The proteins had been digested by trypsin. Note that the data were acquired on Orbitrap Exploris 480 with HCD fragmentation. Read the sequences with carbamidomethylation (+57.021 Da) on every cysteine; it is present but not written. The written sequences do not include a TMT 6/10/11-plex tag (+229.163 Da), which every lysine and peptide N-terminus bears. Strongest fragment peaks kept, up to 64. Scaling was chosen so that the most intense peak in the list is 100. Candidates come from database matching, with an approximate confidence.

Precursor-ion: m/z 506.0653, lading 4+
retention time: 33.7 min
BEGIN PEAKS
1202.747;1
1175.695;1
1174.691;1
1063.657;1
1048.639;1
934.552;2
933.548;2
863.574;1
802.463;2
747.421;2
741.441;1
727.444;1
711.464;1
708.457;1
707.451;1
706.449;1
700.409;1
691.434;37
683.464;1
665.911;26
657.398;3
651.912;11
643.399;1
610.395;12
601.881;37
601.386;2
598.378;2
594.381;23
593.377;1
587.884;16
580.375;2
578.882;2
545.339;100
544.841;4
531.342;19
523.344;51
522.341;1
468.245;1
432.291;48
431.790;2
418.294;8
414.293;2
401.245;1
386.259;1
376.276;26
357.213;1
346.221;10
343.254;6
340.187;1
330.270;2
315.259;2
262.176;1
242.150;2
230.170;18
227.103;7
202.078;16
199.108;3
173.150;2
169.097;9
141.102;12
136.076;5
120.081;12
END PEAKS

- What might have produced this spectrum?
  LYKPELQPAFK
How sure: high, 99%

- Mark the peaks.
  y(1) at 376.276, y(2) at 523.344, y(2)^2 at 262.176, y(3) at 594.381, y(4) at 691.434, y(4)^2 at 346.221, b(1) at 343.254, b(3) at 863.574, b(3)^2 at 432.291, b(5)^2 at 545.339, b(6) at 1202.747, b(6)^2 at 601.881, b(7)^2 at 665.911, y(5)-17 at 802.463, b(7)-17^2 at 657.398, b(9)-17^2 at 741.441, a(1) at 315.259, internal-PA-28 at 141.102, internal-PA at 169.097, internal-PE-28 at 199.108, internal-PE at 227.103, internal-LQ at 242.150, internal-PEL at 340.187, internal-PELQ at 468.245, internal-YKPE at 747.421, imm(F) at 120.081, imm(Y) at 136.076, whole tag at 230.170